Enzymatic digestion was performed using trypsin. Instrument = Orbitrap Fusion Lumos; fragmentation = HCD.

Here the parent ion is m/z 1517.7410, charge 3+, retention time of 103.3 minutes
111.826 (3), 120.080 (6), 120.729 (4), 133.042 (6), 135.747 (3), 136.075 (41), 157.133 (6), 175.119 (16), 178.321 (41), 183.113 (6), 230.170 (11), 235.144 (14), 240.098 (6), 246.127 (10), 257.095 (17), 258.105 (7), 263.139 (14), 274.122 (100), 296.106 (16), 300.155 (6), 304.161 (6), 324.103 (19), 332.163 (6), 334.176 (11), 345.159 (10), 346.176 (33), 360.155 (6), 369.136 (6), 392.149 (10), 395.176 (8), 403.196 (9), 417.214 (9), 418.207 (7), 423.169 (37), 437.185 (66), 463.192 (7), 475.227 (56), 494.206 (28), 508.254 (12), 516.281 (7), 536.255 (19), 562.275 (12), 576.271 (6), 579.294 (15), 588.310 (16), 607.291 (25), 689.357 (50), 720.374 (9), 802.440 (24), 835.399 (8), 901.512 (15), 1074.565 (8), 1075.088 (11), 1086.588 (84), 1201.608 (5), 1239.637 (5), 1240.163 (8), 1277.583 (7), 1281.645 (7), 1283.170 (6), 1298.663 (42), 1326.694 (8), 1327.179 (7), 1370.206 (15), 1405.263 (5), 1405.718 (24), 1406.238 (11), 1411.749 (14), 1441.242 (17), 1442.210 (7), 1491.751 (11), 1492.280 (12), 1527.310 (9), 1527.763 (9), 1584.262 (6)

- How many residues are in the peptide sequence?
  Residue count: 39.

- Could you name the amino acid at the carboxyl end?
  Arginine (R)

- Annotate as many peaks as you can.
  274.12: b2, 1086.59: y10, 437.19: b3, 475.23: y4, 689.36: y6, 1298.66: y12, 136.08: imm Y, 423.17: C[Carbamidomethyl]YV internal, 494.21: C[Carbamidomethyl]YVA internal, 607.29: b5, 802.44: y7, 324.10: C[Carbamidomethyl]Y internal, 536.26: b4, 296.11: C[Carbamidomethyl]Y-CO internal, 175.12: y1, 588.31: y5, 579.29: a5, 901.51: y8, 263.14: YV internal, 235.14: YV-CO internal, 1411.75: y13, 230.17: tag ion, 334.18: YVA internal, 246.13: a2, 720.37: b6, 835.40: b7, 418.21: y3, 1281.65: y12-NH3, 304.16: y2, 300.16: ALD internal, 133.04: imm C(cam), 120.08: imm F, 1201.61: y11

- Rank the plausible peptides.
  LC[Carbamidomethyl]YVALDFEQEMATAASSSSLEK[TMT6plex]SYELPDGQVITIGNER (confidence 99%)